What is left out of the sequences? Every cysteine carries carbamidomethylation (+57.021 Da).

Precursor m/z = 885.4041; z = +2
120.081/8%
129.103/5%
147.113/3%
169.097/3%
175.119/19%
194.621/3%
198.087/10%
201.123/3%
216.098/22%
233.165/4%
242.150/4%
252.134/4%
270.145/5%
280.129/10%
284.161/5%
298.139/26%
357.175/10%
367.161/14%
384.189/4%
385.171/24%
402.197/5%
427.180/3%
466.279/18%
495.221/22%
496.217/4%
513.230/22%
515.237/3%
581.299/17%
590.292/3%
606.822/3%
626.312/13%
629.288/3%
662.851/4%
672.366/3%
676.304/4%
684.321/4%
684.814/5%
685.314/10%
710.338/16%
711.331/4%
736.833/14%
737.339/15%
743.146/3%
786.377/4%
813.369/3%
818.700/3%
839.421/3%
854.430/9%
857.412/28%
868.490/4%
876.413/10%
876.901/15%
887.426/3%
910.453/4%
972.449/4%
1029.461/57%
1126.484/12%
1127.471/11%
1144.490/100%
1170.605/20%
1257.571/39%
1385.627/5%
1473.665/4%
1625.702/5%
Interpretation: [-17.0265]-QSVSQIDGDFEDYKR (almost certain)
Modifications: cyclisation to pyroglutamate on the N-terminus; Elemental formula: C76H112N20O29; Matched intensity: 78%; Bonds covered: 12 of 14; Organism: Homo sapiens; Neutral mass: 1768.794 Da
Peak assignments: [(120.081, "Imm-F"), (175.119, "y1"), (198.087, "int SQ-H2O"), (216.098, "int SQ"), (242.150, "int QI"), (270.145, "a3"), (280.129, "b3-H2O"), (298.139, "b3"), (357.175, "a4"), (367.161, "b4-H2O"), (385.171, "b4"), (402.197, "int SVSQ"), (466.279, "y3"), (495.221, "b5-H2O"), (513.230, "b5"), (515.237, "y8++"), (581.299, "y4"), (626.312, "b6"), (629.288, "y10++"), (684.321, "y11-H2O++"), (684.814, "y11-NH3++"), (710.338, "y5"), (736.833, "y12++"), (737.339, "y12++ M+1"), (786.377, "y13++"), (857.412, "y6"), (972.449, "y7"), (1029.461, "y8"), (1126.484, "y9-H2O"), (1127.471, "y9-NH3"), (1144.490, "y9"), (1257.571, "y10"), (1385.627, "y11")]

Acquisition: Organism: Homo sapiens. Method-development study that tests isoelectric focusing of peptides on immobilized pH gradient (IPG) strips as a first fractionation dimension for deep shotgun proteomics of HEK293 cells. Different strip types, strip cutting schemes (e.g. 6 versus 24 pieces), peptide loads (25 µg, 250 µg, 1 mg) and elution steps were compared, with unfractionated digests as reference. Sample details: run type: fraction series; strain: HEK293; material: cells; fraction: 07. Method used for fragmentation: HCD.